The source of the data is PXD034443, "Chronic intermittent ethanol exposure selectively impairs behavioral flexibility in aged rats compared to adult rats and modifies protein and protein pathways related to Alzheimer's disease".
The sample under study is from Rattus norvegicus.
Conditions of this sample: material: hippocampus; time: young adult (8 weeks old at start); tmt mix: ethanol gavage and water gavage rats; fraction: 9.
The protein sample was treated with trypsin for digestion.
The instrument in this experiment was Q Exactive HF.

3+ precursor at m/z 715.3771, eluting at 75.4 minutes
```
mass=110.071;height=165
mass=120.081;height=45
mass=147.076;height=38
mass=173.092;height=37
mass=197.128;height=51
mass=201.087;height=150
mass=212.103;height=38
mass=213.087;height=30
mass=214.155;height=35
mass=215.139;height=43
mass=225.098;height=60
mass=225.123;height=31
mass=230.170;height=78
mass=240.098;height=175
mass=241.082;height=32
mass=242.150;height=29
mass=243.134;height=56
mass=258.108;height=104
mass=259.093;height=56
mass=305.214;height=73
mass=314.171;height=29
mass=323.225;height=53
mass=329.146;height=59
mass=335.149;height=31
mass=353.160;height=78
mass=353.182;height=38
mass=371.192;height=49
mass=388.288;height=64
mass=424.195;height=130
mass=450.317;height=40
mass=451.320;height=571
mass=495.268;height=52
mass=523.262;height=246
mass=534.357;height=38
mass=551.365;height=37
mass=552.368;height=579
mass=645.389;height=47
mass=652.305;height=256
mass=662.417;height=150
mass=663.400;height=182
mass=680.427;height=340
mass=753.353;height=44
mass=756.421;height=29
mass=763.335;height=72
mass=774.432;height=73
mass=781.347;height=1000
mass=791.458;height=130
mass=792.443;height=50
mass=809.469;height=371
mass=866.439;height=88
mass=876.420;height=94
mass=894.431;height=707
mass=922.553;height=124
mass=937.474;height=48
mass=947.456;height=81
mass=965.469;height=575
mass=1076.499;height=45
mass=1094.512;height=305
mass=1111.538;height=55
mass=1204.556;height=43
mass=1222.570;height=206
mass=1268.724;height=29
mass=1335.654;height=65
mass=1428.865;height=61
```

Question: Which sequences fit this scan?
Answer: HSQAVEELAEQLEQTK[TMTpro] (near certain, 99%)

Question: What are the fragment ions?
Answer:
  110.071 imm. H
  173.092 int. AE-CO
  201.087 int. AE
  214.155 int. QL-CO
  215.139 int. EL-CO
  225.098 b2
  225.123 int. EL-H2O
  240.098 int. EQ-H2O
  241.082 int. EE-H2O
  242.150 int. QL
  243.134 int. EL
  258.108 int. EQ
  259.093 int. EE
  305.214 whole tag
  314.171 int. ELA
  329.146 int. AEQ
  335.149 b3-H2O
  353.160 b3
  353.182 int. EQL-H2O
  371.192 int. EQL
  424.195 b4
  451.320 y1
  495.268 a5
  523.262 b5
  534.357 y2-H2O
  552.368 y2
  652.305 b6
  662.417 y3-H2O
  663.400 y3-NH3
  680.427 y3
  753.353 a7
  763.335 b7-H2O
  781.347 b7
  791.458 y4-H2O
  792.443 y4-NH3
  809.469 y4
  866.439 a8
  876.420 b8-H2O
  894.431 b8
  922.553 y5
  937.474 a9
  947.456 b9-H2O
  965.469 b9
  1076.499 b10-H2O
  1094.512 b10
  1204.556 b11-H2O
  1222.570 b11
  1335.654 b12

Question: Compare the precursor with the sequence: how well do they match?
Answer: The m/z should be 715.3767 in theory, so the error is +0.6 ppm.

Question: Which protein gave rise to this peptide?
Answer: Myosin-9 (Myh9, Q62812), residues 1194 to 1209.

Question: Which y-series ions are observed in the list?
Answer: y1, y2, y3, y4 and y5.

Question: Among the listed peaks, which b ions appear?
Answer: b2, b3, b4, b5, b6, b7, b8, b9, b10, b11 and b12.